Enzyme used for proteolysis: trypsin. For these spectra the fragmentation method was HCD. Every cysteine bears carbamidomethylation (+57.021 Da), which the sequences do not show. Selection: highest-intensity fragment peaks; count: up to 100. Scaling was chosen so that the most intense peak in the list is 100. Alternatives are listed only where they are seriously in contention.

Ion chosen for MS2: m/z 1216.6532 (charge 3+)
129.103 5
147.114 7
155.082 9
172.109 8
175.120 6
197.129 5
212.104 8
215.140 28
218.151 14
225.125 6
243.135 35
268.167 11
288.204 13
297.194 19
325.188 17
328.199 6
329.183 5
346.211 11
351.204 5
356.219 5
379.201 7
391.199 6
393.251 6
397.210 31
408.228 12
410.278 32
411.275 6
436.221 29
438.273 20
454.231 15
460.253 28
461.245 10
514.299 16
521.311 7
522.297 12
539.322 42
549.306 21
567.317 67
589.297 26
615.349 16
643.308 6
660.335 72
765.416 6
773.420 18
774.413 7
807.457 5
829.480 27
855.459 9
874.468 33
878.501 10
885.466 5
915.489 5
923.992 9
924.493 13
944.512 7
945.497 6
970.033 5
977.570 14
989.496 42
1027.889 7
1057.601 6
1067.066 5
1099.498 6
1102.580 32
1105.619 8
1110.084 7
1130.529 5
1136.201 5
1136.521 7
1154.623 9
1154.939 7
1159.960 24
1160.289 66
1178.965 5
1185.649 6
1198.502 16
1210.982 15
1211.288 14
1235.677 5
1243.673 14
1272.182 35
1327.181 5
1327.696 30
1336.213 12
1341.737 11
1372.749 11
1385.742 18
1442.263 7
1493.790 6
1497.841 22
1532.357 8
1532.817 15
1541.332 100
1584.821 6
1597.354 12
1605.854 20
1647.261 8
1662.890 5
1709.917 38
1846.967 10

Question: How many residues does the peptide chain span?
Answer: Peptide length = 35 residues.

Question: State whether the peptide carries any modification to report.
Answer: No, none to report.

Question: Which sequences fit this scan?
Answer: LGPGLEPTLVQGPGLSWVHPDGVGVQIDTITPEIR
Confidence in the match: very strong, 99%

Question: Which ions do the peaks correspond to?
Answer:
155.082 → internal GP
175.120 → y1
197.129 → internal TL-H2O
212.104 → internal GPG
215.140 → internal TL
225.125 → internal LE-H2O
243.135 → internal LE
268.167 → b3
288.204 → y2
297.194 → a4
325.188 → b4
397.210 → internal PGLE
410.278 → a5
438.273 → b5
514.299 → y4
539.322 → a6
549.306 → b6-H2O
567.317 → b6
615.349 → y5
765.416 → b8
829.480 → y7
855.459 → y16++
878.501 → b9
915.489 → y17-NH3++
923.992 → y17++
924.493 → y17++ isotope
944.512 → y8
970.033 → b19++
977.570 → b10
1057.601 → y9
1067.066 → b21-H2O++
1105.619 → b11
1110.084 → y20++
1159.960 → y33+++
1160.289 → y33+++ isotope
1178.965 → y34+++
1185.649 → y10
1210.982 → prec-NH3+++
1243.673 → y23++
1272.182 → y24++
1327.181 → y25-H2O++
1327.696 → y25-NH3++
1336.213 → y25++
1341.737 → y12
1385.742 → y26++
1442.263 → y27++
1497.841 → y14
1532.817 → y29-NH3++
1541.332 → y29++
1597.354 → y30-NH3++
1605.854 → y30++
1709.917 → y16
1846.967 → y17